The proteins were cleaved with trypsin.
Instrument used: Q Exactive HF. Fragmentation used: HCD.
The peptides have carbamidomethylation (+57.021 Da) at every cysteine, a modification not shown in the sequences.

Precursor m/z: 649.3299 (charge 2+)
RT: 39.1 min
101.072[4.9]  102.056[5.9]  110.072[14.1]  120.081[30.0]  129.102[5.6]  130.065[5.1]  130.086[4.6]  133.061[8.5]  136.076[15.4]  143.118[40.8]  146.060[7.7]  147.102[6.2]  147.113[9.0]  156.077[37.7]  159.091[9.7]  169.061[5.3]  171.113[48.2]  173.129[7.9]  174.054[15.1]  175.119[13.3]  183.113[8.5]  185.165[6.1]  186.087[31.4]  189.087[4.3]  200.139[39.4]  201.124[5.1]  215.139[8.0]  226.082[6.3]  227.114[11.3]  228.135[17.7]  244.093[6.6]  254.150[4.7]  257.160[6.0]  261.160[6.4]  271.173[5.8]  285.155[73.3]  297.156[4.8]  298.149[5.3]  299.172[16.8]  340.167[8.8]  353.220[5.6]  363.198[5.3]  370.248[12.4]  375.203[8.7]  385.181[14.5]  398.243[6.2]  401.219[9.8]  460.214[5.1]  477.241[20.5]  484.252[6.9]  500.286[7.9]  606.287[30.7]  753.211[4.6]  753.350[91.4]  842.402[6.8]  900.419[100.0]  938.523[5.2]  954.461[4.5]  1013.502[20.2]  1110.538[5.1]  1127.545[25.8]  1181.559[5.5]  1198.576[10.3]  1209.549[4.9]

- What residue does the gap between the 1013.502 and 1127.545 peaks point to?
  Gap of 114.043 observed, consistent with residue mass 114.043 for asparagine (N).

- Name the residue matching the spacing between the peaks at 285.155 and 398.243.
  Taking the difference yields 113.088, in agreement with leucine or isoleucine (L/I), residue mass 113.084.

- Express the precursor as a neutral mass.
  First m/z − 1.00728, then × 2: 1296.645 Da.

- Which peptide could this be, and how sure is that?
  VANLFFENSTR (0.99)

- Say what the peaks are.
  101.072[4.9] [?]  102.056[5.9] [E immonium]  110.072[14.1] [?]  120.081[30.0] [F immonium]  129.102[5.6] [?]  130.065[5.1] [?]  130.086[4.6] [?]  133.061[8.5] [?]  136.076[15.4] [?]  143.118[40.8] [a2]  146.060[7.7] [?]  147.102[6.2] [?]  147.113[9.0] [?]  156.077[37.7] [?]  159.091[9.7] [?]  169.061[5.3] [?]  171.113[48.2] [b2]  173.129[7.9] [?]  174.054[15.1] [?]  175.119[13.3] [y1]  183.113[8.5] [?]  185.165[6.1] [?]  186.087[31.4] [internal AN]  189.087[4.3] [internal ST]  200.139[39.4] [internal NL-CO]  201.124[5.1] [?]  215.139[8.0] [?]  226.082[6.3] [internal EN-H2O]  227.114[11.3] [?]  228.135[17.7] [internal NL]  244.093[6.6] [internal EN]  254.150[4.7] [?]  257.160[6.0] [a3]  261.160[6.4] [internal LF]  271.173[5.8] [?]  285.155[73.3] [b3]  297.156[4.8] [?]  298.149[5.3] [?]  299.172[16.8] [internal ANL]  340.167[8.8] [?]  353.220[5.6] [?]  363.198[5.3] [y3]  370.248[12.4] [?]  375.203[8.7] [internal NLF]  385.181[14.5] [?]  398.243[6.2] [b4]  401.219[9.8] [?]  460.214[5.1] [y4-NH3]  477.241[20.5] [y4]  484.252[6.9] [?]  500.286[7.9] [?]  606.287[30.7] [y5]  753.211[4.6] [?]  753.350[91.4] [y6]  842.402[6.8] [?]  900.419[100.0] [y7]  938.523[5.2] [?]  954.461[4.5] [?]  1013.502[20.2] [y8]  1110.538[5.1] [?]  1127.545[25.8] [y9]  1181.559[5.5] [y10-NH3]  1198.576[10.3] [y10]  1209.549[4.9] [?]

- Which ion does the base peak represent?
  mz=900.419; ion=y7; description=the last 7 residues (FFENSTR), charge 1+

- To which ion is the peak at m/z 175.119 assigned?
  Peak m/z 175.119 -> y1: the last residue (R), charge 1+.

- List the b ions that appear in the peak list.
  b2, b3 and b4.